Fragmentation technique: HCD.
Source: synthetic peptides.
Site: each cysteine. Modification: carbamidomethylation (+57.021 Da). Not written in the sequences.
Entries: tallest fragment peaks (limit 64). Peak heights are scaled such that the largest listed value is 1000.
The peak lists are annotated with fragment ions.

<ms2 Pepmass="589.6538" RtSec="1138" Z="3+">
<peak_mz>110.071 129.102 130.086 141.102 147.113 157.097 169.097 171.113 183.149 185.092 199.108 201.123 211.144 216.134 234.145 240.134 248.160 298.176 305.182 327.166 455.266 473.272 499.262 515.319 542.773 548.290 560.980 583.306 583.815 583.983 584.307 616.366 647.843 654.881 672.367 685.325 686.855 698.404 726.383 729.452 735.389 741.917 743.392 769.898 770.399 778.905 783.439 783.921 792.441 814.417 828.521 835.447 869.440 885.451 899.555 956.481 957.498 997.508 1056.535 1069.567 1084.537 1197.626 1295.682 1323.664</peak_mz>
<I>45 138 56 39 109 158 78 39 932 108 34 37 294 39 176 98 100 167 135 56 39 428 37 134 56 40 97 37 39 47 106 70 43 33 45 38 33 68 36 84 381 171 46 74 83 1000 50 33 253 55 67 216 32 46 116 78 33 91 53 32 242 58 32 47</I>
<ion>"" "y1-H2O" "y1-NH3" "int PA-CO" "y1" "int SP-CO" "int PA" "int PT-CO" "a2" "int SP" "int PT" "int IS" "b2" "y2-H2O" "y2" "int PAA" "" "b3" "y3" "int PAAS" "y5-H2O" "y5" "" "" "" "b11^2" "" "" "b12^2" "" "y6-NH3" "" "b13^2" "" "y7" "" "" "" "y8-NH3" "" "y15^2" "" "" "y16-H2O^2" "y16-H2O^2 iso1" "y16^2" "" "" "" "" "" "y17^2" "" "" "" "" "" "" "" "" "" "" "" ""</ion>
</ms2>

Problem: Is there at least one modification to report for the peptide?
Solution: The answer is no.

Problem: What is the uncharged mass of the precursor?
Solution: Take the m/z, subtract 1.00728, multiply what remains by 3, and you get 1765.940 Da.

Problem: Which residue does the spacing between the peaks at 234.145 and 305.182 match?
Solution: gap=71.037; residue=alanine (A); residue mass=71.037

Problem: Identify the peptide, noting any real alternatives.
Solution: PISPTTREAAAAQPAASK (confidence 99%)